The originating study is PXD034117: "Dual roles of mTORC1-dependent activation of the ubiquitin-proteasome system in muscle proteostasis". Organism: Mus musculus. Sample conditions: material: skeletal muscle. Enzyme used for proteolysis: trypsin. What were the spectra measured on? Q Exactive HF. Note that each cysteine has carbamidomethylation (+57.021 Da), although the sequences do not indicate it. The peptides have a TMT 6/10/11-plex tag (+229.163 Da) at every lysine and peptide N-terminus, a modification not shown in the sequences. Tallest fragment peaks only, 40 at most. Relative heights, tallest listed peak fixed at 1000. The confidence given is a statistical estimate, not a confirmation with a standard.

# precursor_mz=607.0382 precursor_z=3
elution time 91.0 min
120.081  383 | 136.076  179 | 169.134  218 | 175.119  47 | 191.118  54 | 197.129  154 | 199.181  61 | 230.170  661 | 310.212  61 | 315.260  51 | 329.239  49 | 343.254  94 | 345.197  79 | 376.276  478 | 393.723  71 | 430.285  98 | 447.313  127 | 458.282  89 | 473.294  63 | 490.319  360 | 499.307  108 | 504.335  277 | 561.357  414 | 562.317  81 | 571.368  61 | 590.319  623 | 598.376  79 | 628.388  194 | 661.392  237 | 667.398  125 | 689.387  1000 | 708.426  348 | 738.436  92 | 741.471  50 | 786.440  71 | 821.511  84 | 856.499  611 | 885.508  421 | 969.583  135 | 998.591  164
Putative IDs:
1) LSCVPVLIFANK - confident, 99%
PTMs: only the fixed ones
Calculated mass: 1818.0843 Da
Error: +4.6 ppm
Explained intensity: 70%
Bond coverage: 11 of 11
Protein: ADP-ribosylation factor-like protein 3 (Arl3, Q9WUL7)
Residues the ladder does not order: none
What each peak is:
120.081  383 <immonium F> | 136.076  179 <unknown> | 169.134  218 <internal VP-CO> | 175.119  47 <unknown> | 191.118  54 <unknown> | 197.129  154 <internal VP> | 199.181  61 <unknown> | 230.170  661 <tag ion> | 310.212  61 <internal PVL> | 315.260  51 <a1> | 329.239  49 <unknown> | 343.254  94 <b1> | 345.197  79 <unknown> | 376.276  478 <y1> | 393.723  71 <unknown> | 430.285  98 <b2> | 447.313  127 <unknown> | 458.282  89 <unknown> | 473.294  63 <y2-NH3> | 490.319  360 <y2> | 499.307  108 <unknown> | 504.335  277 <unknown> | 561.357  414 <y3> | 562.317  81 <unknown> | 571.368  61 <unknown> | 590.319  623 <b3> | 598.376  79 <unknown> | 628.388  194 <unknown> | 661.392  237 <a4> | 667.398  125 <unknown> | 689.387  1000 <b4> | 708.426  348 <y4> | 738.436  92 <unknown> | 741.471  50 <unknown> | 786.440  71 <b5> | 821.511  84 <y5> | 856.499  611 <unknown> | 885.508  421 <b6> | 969.583  135 <unknown> | 998.591  164 <b7>